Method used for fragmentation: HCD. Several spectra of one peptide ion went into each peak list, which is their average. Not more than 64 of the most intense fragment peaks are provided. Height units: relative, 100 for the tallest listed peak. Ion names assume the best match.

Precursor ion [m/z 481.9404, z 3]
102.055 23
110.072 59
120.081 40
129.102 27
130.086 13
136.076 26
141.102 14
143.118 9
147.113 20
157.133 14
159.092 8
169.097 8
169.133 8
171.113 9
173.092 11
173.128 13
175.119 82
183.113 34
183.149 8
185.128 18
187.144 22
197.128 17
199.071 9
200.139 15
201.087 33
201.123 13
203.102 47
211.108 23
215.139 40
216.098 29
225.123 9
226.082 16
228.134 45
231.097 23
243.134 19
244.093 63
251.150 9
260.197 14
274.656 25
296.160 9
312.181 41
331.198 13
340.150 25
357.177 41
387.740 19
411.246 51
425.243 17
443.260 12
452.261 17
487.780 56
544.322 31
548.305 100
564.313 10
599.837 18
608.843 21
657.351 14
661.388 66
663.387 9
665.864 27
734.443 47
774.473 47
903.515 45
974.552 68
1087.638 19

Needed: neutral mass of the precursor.
Neutral mass = 3 × (m/z − 1.00728) = 1442.799 Da.

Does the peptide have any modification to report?
No modifications to list.

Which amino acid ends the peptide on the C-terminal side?
R (arginine).

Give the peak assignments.
y1 +R (175.119), y2 +H (312.181), y3 +V (411.246), y4 +H (548.305), y4^2 (274.656), y5 +L (661.388), y5^2 (331.198), y6 +L (774.473), y6^2 (387.740), y7 +E (903.515), y7^2 (452.261), y8 +A (974.552), y8^2 (487.780), y9 +L (1087.638), y9^2 (544.322), y10^2 +E (608.843), y11^2 +N (665.864), b2 +IN (228.134), b3 +E (357.177), y7-H2O^2 (443.260), y10-H2O^2 (599.837), y11-NH3^2 (657.351), b2-NH3 (211.108), b3-NH3 (340.150), a2 (200.139), internal LA-CO (157.133), internal AE-CO (173.092), internal LA (185.128), internal AE (201.087), internal EL-CO (215.139), internal NE-CO (216.098), internal EL-H2O (225.123), internal NE-H2O (226.082), internal EL (243.134), internal NE (244.093), internal LH (251.150), imm(E) (102.055), imm(H) (110.072)

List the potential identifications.
INELAELLHVHR
How sure: 0.99
Next best: none in contention

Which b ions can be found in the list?
b2 and b3.

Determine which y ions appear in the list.
y1, y2, y3, y4, y5, y6, y7, y8, y9, y10 and y11.

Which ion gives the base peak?
That peak, m/z 548.305, is y4: the last 4 residues (HVHR), charge 1+.

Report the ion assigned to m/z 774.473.
The signal at m/z 774.473 corresponds to y6, namely the last 6 residues (LLHVHR), charge 1+.